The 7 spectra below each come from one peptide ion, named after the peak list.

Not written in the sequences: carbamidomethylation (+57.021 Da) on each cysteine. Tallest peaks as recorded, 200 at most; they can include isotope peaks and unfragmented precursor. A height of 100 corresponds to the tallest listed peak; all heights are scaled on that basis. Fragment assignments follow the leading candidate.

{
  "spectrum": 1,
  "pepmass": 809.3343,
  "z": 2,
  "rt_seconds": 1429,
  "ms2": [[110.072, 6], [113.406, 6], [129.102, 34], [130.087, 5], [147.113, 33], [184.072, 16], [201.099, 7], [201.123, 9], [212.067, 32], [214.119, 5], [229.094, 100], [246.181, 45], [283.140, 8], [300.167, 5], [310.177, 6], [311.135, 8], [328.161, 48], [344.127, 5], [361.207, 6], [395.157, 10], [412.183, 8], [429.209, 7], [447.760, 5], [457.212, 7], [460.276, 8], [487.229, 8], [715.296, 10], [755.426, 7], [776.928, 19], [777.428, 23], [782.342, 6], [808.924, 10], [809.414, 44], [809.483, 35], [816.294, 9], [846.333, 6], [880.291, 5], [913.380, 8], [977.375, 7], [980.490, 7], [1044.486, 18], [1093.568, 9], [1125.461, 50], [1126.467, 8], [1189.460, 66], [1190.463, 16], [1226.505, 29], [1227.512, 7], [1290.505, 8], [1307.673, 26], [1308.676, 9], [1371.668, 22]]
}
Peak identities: 229.094 -> b2, 1189.460 -> y9, 1125.461 -> y9-CH4SO, 328.161 -> b3, 129.102 -> y1-H2O, 147.113 -> y1, 212.067 -> b2-NH3, 1226.505 -> y10-CH4SO, 1190.463 -> y9 iso1, 715.296 -> y5, 201.123 -> internal VT, 311.135 -> b3-NH3, 913.380 -> y7-CH4SO, 1290.505 -> y10, 412.183 -> b4-NH3, 1126.467 -> y9-CH4SO iso1, 977.375 -> y7, 457.212 -> y3, 201.099 -> a2, 1227.512 -> y10-CH4SO iso1, 429.209 -> b4, 782.342 -> y6-CH4SO, 846.333 -> y6, 310.177 -> y2, 300.167 -> a3, 214.119 -> internal NV, 344.127 -> internal PDM, 130.087 -> y1-NH3
Call: NNVTPDMMEEM(+15.99)YK
P(correct): 0.98
Modifications: oxidation on M11
Molecular formula: C66H104N16O25S3
Explained intensity: 60%
From protein: Large ribosomal subunit protein uL18 (Rpl5, P47962)

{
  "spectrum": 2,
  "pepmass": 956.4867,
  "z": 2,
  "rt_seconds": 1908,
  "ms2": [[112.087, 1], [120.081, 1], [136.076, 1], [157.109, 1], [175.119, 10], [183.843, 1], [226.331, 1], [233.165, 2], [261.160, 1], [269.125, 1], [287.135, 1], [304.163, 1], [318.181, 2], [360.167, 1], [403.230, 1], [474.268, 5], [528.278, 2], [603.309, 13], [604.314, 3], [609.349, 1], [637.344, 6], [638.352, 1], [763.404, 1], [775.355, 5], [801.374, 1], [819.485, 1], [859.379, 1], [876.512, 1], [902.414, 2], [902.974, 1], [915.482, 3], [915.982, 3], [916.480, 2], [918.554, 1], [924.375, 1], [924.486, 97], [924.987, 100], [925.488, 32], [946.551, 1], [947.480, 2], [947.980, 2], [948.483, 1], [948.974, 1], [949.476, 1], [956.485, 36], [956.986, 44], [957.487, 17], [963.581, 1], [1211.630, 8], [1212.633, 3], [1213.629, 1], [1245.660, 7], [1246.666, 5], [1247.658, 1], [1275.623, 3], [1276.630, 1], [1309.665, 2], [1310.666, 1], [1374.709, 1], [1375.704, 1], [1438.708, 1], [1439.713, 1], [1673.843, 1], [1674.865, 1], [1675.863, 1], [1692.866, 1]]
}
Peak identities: 924.987 -> p-CH4SO(2+) iso1, 924.486 -> p-CH4SO(2+), 956.986 -> p(2+) iso1, 956.485 -> p(2+), 925.488 -> p-CH4SO(2+) iso2, 957.487 -> p(2+) iso2, 603.309 -> y5, 175.119 -> y1, 1211.630 -> y11-CH4SO, 1245.660 -> b11-CH4SO, 637.344 -> b5, 474.268 -> y4, 1246.666 -> b11-CH4SO iso1, 1275.623 -> y11, 1212.633 -> y11-CH4SO iso1, 604.314 -> y5 iso1, 947.480 -> p-H2O(2+), 947.980 -> p-H2O(2+) iso1, 233.165 -> a2, 1309.665 -> b11, 318.181 -> b3, 287.135 -> y2-NH3, 1374.709 -> b12-CH4SO, 1375.704 -> b12-CH4SO iso1, 1673.843 -> b15-CH4SO, 1276.630 -> y11 iso1, 609.349 -> a5, 1310.666 -> b11 iso1, 112.087 -> imm. R-NH3, 120.081 -> imm. F, 638.352 -> b5 iso1, 918.554 -> a8, 1213.629 -> y11-CH4SO iso2, 1439.713 -> b12 iso1, 948.483 -> p-H2O(2+) iso2, 157.109 -> y1-H2O, 261.160 -> b2, 801.374 -> y7-CH4SO, 1438.708 -> b12, 946.551 -> b8, 403.230 -> y3, 136.076 -> imm. Y, 304.163 -> y2
Call: LFGYRPLVTM(+15.99)DEAVER
P(correct): 0.90
Modifications: oxidation on M10
Molecular formula: C85H134N22O26S
Explained intensity: 93%
From protein: Sterol-4-alpha-carboxylate 3-dehydrogenase, decarboxylating (Nsdhl, Q9R1J0)

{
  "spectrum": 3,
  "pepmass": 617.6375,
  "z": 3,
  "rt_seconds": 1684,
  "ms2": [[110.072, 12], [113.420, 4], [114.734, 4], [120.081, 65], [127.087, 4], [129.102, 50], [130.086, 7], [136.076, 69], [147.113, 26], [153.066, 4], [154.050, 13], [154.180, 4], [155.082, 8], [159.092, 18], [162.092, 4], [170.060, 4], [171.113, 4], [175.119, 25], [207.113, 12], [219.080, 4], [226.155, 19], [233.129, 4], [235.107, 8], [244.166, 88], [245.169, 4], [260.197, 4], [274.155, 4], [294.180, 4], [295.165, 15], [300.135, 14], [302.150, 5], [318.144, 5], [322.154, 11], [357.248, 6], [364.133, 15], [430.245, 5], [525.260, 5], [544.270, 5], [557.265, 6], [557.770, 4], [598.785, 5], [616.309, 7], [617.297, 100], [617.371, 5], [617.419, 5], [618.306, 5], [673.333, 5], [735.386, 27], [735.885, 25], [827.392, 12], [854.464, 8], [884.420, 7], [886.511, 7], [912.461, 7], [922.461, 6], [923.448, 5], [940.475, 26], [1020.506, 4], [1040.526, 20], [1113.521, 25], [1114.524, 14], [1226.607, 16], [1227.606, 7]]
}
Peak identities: 244.166 -> y2, 120.081 -> imm. F, 129.102 -> y1-H2O, 735.386 -> y14(2+), 147.113 -> y1, 735.885 -> y14(2+) iso1, 1040.526 -> y10, 226.155 -> y2-H2O, 364.133 -> b3-H2O, 207.113 -> a2, 854.464 -> y8, 235.107 -> b2, 616.309 -> internal PGFKGE, 130.086 -> y1-NH3, 357.248 -> y3, 430.245 -> internal PGFK, 318.144 -> b3-CH4SO, 302.150 -> internal PGF, 245.169 -> y2 iso1
Call: FSM(+15.99)PGFKGEGPEVDIPK
P(correct): 0.90
Modifications: oxidation on M3
Molecular formula: C84H127N19O26S
Explained intensity: 44%
From protein: AHNAK nucleoprotein (Ahnak, E9Q616)

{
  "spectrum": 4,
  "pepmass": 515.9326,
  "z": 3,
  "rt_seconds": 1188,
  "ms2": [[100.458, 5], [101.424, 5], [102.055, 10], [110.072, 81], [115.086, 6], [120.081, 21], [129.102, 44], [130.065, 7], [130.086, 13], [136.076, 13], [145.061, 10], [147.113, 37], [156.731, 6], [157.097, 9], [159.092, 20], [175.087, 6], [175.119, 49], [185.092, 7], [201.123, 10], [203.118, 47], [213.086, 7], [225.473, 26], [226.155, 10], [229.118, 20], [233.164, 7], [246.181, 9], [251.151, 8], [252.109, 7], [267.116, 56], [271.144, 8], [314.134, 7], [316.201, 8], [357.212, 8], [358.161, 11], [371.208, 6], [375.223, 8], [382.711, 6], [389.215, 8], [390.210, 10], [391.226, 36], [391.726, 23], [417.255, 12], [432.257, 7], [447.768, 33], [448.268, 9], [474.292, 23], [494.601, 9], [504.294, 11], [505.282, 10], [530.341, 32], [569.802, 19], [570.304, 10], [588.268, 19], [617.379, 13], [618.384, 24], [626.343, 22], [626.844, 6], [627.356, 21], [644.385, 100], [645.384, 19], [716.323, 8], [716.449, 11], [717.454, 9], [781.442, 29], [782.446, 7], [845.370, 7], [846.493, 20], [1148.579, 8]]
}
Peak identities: 644.385 -> y5, 110.072 -> imm. H, 267.116 -> a2, 175.119 -> y1, 391.226 -> y6(2+), 447.768 -> y7(2+), 530.341 -> y4, 781.442 -> y6, 391.726 -> y6(2+) iso1, 626.343 -> y10(2+), 120.081 -> imm. F, 627.356 -> y5-NH3, 229.118 -> internal DL, 569.802 -> y9(2+), 588.268 -> b5-CH4SO, 645.384 -> y5 iso1, 417.255 -> y3, 358.161 -> internal IED, 102.055 -> imm. E, 505.282 -> y8(2+), 201.123 -> internal DL-CO, 570.304 -> y9(2+) iso1, 448.268 -> y7(2+) iso1, 494.601 -> p-CH4SO(3+), 251.151 -> internal LH, 252.109 -> internal HN, 782.446 -> y6 iso1, 382.711 -> y6-NH3(2+), 626.844 -> y10(2+) iso1
Call: M(+15.99)FIEDLHNLNKR
P(correct): 0.99
Modifications: oxidation on M1
Molecular formula: C67H108N20O20S
Explained intensity: 58%
From protein: Large ribosomal subunit protein mL51 (Mrpl51, Q9CPY1)

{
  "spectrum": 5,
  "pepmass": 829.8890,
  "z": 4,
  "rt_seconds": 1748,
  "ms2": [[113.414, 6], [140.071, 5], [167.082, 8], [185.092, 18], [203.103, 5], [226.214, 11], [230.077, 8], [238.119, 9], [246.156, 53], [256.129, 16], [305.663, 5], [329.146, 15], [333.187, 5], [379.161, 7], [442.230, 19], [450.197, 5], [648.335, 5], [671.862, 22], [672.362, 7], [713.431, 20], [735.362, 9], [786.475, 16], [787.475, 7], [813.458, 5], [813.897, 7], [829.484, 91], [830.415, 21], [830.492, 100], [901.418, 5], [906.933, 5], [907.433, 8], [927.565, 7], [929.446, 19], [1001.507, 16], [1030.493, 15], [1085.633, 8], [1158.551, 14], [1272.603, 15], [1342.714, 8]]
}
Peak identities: 246.156 -> y2, 929.446 -> y9, 256.129 -> internal PSA, 1272.603 -> y13, 1030.493 -> y10, 1158.551 -> y12, 238.119 -> internal PSA-H2O, 735.362 -> y7, 907.433 -> y19(2+) iso1, 813.897 -> y17(2+), 648.335 -> y6, 906.933 -> y19(2+), 203.103 -> a2
Call: ETPSAINGNPSWHLADSPAVNGATGHSSSLDAR
P(correct): 0.90
Modifications: none
Molecular formula: C139H214N44O51
Explained intensity: 29%

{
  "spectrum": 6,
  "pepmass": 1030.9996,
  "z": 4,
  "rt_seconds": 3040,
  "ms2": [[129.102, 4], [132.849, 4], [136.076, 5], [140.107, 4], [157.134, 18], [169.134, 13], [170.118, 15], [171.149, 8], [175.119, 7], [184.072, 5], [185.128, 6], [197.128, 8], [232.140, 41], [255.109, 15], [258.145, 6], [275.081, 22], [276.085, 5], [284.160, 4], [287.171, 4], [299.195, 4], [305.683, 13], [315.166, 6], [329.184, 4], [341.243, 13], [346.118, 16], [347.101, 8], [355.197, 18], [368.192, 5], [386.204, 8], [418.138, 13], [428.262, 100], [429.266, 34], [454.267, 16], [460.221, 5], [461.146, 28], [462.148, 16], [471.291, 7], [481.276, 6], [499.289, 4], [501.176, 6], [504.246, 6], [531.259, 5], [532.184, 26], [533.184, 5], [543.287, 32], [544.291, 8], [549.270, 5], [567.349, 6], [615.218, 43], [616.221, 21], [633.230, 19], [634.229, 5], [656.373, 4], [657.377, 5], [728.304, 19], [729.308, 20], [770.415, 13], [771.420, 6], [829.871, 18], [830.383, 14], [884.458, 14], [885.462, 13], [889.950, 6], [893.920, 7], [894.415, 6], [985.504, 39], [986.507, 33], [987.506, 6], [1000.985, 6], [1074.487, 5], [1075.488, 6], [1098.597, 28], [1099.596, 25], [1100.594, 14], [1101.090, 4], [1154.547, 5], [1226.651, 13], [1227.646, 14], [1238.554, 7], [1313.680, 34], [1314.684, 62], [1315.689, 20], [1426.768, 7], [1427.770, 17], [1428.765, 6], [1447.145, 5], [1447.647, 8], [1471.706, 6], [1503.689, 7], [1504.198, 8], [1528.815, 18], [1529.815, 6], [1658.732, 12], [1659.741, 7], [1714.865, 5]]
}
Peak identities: 829.871 -> y16(2+), 157.134 -> a2, 1658.732 -> y16, 1504.198 -> y27(2+) iso1, 1447.647 -> y26(2+) iso1, 386.204 -> b5, 1238.554 -> y12, 1659.741 -> y16 iso1, 893.920 -> y17(2+), 175.119 -> y1, 471.291 -> a6, 1503.689 -> y27(2+), 894.415 -> y17(2+) iso1, 481.276 -> b6-H2O, 1000.985 -> y19(2+), 185.128 -> b2, 136.076 -> imm. Y, 368.192 -> b5-H2O, 1447.145 -> y26(2+), 499.289 -> b6, 329.184 -> b4
Call: ALSGGLYPVSAVLCDDEIM(+15.99)LTIKPGEHGSTYGGNPLGCR
P(correct): 0.90
Modifications: oxidation on M19
Molecular formula: C177H282N48O59S3
Explained intensity: 12%
From protein: Ornithine aminotransferase, mitochondrial (Oat, P29758)

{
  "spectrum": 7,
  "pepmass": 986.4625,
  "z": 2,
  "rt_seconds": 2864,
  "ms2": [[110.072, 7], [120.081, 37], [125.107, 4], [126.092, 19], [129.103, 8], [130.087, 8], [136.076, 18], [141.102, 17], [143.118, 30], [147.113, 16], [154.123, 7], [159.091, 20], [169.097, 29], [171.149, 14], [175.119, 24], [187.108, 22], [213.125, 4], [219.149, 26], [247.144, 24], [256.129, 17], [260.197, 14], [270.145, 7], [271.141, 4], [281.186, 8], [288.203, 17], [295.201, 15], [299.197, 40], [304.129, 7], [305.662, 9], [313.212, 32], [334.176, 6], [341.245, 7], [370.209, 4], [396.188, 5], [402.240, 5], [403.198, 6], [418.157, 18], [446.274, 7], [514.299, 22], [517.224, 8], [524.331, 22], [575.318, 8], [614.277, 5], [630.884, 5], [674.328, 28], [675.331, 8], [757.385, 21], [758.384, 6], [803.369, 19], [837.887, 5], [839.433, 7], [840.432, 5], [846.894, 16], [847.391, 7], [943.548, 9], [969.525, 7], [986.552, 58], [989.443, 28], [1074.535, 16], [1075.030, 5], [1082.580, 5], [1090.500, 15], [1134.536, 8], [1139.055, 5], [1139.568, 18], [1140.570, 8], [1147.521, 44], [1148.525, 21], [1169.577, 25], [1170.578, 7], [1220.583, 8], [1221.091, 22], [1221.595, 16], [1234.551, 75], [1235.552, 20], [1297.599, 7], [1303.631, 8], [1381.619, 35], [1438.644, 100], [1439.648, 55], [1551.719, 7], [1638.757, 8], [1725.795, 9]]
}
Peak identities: 1438.644 -> y12, 1234.551 -> y10, 1439.648 -> y12 iso1, 1147.521 -> y9, 120.081 -> imm. F, 1381.619 -> y11, 674.328 -> y5, 989.443 -> y7, 219.149 -> a2, 175.119 -> y1, 247.144 -> b2, 514.299 -> y4, 1148.525 -> y9 iso1, 159.091 -> imm. W, 1235.552 -> y10 iso1, 803.369 -> y6, 288.203 -> y2, 1090.500 -> y8, 1725.795 -> y15, 675.331 -> y5 iso1, 1638.757 -> y14, 1551.719 -> y13, 403.198 -> b4-H2O, 334.176 -> b3
Call: VFSSLGFSGTWECPELR
P(correct): 0.99
Modifications: only the fixed ones
Molecular formula: C89H130N22O27S
Explained intensity: 47%
From protein: Cytochrome P450 20A1 (Cyp20a1, Q8BKE6)

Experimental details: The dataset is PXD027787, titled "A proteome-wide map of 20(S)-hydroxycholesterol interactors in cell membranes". This sample is of Mus musculus origin. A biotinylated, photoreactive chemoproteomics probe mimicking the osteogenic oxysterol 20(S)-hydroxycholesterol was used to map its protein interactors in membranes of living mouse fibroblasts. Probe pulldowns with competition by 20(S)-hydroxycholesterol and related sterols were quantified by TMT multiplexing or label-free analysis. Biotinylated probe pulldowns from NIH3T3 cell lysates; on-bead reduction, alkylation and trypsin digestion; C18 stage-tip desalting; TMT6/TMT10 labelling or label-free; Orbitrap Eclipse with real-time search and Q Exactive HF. Recorded for this sample: strain: NIH3T3; material: cell lysate; extract: biotinylated 20(S)-hydroxycholesterol probe pulldown. Digestion protease: trypsin. MS/MS fragmentation: HCD.